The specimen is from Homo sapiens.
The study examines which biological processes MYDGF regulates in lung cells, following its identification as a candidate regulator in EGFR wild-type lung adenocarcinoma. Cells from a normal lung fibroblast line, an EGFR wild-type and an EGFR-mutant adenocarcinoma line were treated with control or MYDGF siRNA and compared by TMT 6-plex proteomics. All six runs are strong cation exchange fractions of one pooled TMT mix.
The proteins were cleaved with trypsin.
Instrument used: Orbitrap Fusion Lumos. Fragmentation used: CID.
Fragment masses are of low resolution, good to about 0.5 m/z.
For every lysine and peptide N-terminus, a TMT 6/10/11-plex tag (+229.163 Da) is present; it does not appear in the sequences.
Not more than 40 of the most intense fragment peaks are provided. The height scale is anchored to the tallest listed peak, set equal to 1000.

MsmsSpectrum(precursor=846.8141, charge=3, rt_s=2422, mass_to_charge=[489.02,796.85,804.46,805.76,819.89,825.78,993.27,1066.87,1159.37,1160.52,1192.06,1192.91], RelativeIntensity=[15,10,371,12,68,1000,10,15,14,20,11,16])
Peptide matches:
  LIQLM[Oxidation]EEIM[Oxidation]AEKENK	about even, 60%
  something else	about even, 40%
Annotation: no ion series assigned